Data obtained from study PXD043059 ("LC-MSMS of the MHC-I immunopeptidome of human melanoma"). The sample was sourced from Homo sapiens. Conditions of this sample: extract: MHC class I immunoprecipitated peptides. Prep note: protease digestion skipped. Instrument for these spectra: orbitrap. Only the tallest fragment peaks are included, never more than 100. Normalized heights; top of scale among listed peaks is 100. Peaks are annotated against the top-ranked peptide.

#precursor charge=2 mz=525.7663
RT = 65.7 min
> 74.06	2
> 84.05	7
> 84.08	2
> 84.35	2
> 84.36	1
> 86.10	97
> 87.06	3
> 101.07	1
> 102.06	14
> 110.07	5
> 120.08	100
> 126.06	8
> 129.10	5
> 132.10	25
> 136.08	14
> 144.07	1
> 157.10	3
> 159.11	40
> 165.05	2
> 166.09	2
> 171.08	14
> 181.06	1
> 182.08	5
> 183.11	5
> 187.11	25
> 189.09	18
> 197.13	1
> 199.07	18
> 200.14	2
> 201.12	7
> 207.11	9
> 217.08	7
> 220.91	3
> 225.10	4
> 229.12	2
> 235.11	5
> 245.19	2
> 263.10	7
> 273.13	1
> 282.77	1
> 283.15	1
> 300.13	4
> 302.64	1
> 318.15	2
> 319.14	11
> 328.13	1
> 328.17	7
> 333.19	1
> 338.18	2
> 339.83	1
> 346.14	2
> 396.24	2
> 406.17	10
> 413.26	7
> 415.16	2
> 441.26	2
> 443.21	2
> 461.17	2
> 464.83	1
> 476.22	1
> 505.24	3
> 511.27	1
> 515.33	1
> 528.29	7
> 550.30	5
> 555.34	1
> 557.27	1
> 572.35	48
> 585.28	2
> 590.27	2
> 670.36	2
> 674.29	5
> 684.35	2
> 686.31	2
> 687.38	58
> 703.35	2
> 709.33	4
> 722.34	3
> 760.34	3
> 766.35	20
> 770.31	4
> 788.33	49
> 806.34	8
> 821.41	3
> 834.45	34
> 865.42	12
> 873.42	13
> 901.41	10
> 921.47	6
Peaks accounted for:
132.10  y1 +L
245.19  y2 +I
515.33  y4 +RN
572.35  y5 +G
687.38  y6 +D
834.45  y7 +F
921.47  y8 +S
217.08  b2 +ES
806.34  b7
670.36  y6-NH3
199.07  b2-H2O
346.14  b3-H2O
461.17  b4-H2O
674.29  b6-H2O
788.33  b7-H2O
901.41  b8-H2O
102.06  a1
189.09  a2
207.11  int(SF-CO)
235.11  int(SF)
263.10  int(FD)
328.17  int(GRN)
476.22  int(FDGR)
84.05  E-H2O immonium
86.10  L/I immonium
87.06  N immonium
120.08  F immonium
Leading candidate: ESFDGRNIL
Confidence: 99%
PTMs: none; Calculated monoisotopic mass: 1049.5142 Da; Mass error: +3.7 ppm; Share of listed intensity explained: 65%; Backbone bonds with an ion: 7 of 8; Observed mass: 1049.518 Da; Order not fixed by the main ion series: R6-N7